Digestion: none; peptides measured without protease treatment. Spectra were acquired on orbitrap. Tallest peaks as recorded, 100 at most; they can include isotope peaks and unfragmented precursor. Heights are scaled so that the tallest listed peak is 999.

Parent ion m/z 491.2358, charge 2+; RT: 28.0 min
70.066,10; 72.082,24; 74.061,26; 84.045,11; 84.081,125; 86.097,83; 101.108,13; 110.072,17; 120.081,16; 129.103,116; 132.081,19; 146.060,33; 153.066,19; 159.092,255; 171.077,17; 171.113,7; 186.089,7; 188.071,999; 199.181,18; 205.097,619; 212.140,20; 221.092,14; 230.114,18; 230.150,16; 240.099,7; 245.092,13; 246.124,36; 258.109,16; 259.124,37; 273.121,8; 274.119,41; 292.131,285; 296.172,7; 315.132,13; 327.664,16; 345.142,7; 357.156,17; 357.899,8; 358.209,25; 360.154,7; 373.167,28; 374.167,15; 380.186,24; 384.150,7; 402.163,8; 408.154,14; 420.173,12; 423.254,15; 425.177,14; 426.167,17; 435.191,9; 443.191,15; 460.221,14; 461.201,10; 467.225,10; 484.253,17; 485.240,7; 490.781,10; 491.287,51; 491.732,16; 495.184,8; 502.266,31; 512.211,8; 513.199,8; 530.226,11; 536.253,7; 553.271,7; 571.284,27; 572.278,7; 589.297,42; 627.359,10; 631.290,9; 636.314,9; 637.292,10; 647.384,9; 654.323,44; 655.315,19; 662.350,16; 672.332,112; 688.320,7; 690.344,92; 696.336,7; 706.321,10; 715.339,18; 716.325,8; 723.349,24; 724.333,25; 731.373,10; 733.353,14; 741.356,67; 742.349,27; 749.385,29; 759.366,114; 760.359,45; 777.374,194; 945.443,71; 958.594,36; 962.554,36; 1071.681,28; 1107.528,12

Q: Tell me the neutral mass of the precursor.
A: The calculation (m/z − 1.00728) × 2 returns 980.457 Da.

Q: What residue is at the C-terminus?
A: Tryptophan, symbol W.

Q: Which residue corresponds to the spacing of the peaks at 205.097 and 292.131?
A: The distance between the peaks is 87.034, which fits the residue mass of serine (S), 87.032.

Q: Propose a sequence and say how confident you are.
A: KTQGSSTSW
ID confidence: confident, 99%

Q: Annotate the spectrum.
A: 205.097 (y1), 292.131 (y2), 230.150 (b2), 358.209 (b3), 502.266 (b5), 589.297 (b6), 690.344 (b7), 777.374 (b8), 274.119 (y2-H2O), 212.140 (b2-H2O), 484.253 (b5-H2O), 485.240 (b5-NH3), 571.284 (b6-H2O), 672.332 (b7-H2O), 759.366 (b8-H2O), 760.359 (b8-NH3), 380.186 (b8-H2O++), 101.108 (a1), 662.350 (a7), 749.385 (a8), 186.089 (internal-QG), 230.114 (internal-TQ), 273.121 (internal-QGS), 360.154 (internal-QGSS), 374.167 (internal-TQGS), 74.061 (imm. T), 84.045 (imm. Q-NH3), 84.081 (imm. K-NH3), 159.092 (imm. W)

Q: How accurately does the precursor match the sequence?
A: Using the theoretical m/z of 491.2354, one obtains an error of +0.7 ppm.

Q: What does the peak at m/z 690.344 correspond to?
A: The peak at m/z 690.344 is the ion b7, which here means the first 7 residues (KTQGSST), charge 1+.

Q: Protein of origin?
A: Rho GTPase-activating protein 12 (ARHGAP12, Q8IWW6), residues 502 to 510.